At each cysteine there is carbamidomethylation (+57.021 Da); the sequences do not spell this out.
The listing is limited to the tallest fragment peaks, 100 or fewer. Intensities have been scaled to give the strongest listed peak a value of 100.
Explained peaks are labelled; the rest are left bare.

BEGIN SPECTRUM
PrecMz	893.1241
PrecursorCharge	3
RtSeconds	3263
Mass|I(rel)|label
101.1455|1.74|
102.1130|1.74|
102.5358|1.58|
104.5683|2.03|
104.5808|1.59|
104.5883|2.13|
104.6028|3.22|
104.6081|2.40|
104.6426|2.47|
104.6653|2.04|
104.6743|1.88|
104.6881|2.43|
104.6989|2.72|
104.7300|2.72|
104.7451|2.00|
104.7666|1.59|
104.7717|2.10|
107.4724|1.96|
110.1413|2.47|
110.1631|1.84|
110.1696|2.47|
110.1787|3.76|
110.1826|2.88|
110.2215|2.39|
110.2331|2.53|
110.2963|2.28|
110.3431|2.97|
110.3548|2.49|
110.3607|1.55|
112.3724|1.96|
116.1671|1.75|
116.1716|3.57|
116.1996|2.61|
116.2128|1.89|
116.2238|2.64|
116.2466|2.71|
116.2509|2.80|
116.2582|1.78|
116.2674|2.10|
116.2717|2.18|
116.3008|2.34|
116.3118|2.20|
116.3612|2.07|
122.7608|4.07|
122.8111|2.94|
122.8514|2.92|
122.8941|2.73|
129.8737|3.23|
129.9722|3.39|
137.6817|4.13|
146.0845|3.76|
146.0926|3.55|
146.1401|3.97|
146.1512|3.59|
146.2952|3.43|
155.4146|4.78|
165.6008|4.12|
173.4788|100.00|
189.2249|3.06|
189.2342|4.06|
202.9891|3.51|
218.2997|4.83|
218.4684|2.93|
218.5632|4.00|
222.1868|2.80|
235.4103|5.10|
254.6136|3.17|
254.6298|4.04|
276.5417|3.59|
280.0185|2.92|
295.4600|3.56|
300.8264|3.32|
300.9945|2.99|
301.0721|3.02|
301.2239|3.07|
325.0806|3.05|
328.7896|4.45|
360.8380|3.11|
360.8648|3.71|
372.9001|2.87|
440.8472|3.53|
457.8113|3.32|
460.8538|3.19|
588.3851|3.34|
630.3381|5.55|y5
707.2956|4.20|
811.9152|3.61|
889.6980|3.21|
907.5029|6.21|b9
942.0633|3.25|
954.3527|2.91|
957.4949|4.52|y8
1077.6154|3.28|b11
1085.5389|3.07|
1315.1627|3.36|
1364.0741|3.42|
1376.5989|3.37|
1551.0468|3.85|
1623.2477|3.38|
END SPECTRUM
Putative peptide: VISRPDPAAVAQQQMQQQAAQQQR
Certainty: 60%
Also possible: nothing close
Measured neutral mass: 2676.350 Da

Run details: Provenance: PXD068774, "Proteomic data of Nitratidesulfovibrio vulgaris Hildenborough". organism=Nitratidesulfovibrio vulgaris str. Hildenborough. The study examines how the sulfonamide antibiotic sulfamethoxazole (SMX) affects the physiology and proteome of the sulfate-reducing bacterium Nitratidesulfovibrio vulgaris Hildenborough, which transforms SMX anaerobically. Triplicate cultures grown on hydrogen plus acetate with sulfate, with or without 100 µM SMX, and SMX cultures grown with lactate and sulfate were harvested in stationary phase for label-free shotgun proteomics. Conditions of this sample: strain: Hildenborough DSM 644; material: whole cell pellet; treatment: no sulfamethoxazole; dose: 0 µM; medium: hydrogen, acetate, sulfate; time: day 31, late stationary phase; extract: tryptic digest of crude extract. Digestion of the proteins employed trypsin. Data were collected with HCD fragmentation on Orbitrap Fusion.